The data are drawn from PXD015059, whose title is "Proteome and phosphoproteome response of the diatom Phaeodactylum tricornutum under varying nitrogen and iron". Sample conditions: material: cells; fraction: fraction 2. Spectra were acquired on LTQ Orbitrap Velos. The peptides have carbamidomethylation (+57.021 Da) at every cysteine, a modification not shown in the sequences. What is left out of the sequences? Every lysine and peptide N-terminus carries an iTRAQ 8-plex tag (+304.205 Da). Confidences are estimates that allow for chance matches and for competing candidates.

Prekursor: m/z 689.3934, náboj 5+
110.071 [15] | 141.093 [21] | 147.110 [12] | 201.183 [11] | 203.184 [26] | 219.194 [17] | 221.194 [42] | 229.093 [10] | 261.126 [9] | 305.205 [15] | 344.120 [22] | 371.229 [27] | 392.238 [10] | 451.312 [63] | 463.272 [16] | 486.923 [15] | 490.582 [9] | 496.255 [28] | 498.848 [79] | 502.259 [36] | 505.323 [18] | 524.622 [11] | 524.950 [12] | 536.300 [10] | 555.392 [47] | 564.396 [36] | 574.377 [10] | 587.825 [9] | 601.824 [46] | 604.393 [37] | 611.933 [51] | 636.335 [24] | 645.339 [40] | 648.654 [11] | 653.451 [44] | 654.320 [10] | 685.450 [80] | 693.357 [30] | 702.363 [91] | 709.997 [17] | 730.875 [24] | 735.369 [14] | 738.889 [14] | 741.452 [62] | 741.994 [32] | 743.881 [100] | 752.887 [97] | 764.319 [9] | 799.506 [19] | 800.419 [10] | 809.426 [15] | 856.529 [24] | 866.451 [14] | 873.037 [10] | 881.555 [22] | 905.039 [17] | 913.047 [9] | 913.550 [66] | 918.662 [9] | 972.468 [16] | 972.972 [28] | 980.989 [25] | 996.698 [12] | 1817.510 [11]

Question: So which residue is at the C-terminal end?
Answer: K (lysine).

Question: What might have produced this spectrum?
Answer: SIVHPSYNSNTLNNDIM[+15.9949]LIKLK
Certainty: confident
Lower-ranked matches: none close

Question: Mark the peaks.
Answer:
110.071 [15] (imm(H)) | 141.093 [21] (none) | 147.110 [12] (none) | 201.183 [11] (none) | 203.184 [26] (none) | 219.194 [17] (none) | 221.194 [42] (none) | 229.093 [10] (int NN) | 261.126 [9] (int IM[+15.9949]) | 305.205 [15] (none) | 344.120 [22] (int NND) | 371.229 [27] (b4++) | 392.238 [10] (b1) | 451.312 [63] (y1) | 463.272 [16] (b6++) | 486.923 [15] (none) | 490.582 [9] (none) | 496.255 [28] (none) | 498.848 [79] (y3++) | 502.259 [36] (none) | 505.323 [18] (b2) | 524.622 [11] (none) | 524.950 [12] (none) | 536.300 [10] (none) | 555.392 [47] (y4++) | 564.396 [36] (y2) | 574.377 [10] (none) | 587.825 [9] (none) | 601.824 [46] (b8++) | 604.393 [37] (b3) | 611.933 [51] (y5++) | 636.335 [24] (b9-H2O++) | 645.339 [40] (b9++) | 648.654 [11] (none) | 653.451 [44] (y6-CH4SO++) | 654.320 [10] (none) | 685.450 [80] (y6++) | 693.357 [30] (b10-H2O++) | 702.363 [91] (b10++) | 709.997 [17] (y7-CH4SO++) | 730.875 [24] (none) | 735.369 [14] (none) | 738.889 [14] (none) | 741.452 [62] (b4) | 741.994 [32] (y7++) | 743.881 [100] (b11-H2O++) | 752.887 [97] (b11++) | 764.319 [9] (none) | 799.506 [19] (y8++) | 800.419 [10] (b12-H2O++) | 809.426 [15] (b12++) | 856.529 [24] (y9++) | 866.451 [14] (b13++) | 873.037 [10] (none) | 881.555 [22] (y10-CH4SO++) | 905.039 [17] (y10-NH3++) | 913.047 [9] (none) | 913.550 [66] (y10++) | 918.662 [9] (none) | 972.468 [16] (b15-NH3++) | 972.972 [28] (b15-NH3++ isotope) | 980.989 [25] (b15++) | 996.698 [12] (y3) | 1817.510 [11] (none)

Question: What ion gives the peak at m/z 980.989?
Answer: At m/z 980.989 the ion is b15++, which denotes the first 15 residues (SIVHPSYNSNTLNND), charge 2+.

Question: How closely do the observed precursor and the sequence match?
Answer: By calculation the m/z is 689.3957, which means an error of -3.4 ppm.

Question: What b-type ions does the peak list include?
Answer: b1, b2, b3, b4, b6, b8, b9, b10, b11, b12, b13 and b15.

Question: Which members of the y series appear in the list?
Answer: y1, y2, y3, y4, y5, y6, y7, y8, y9 and y10.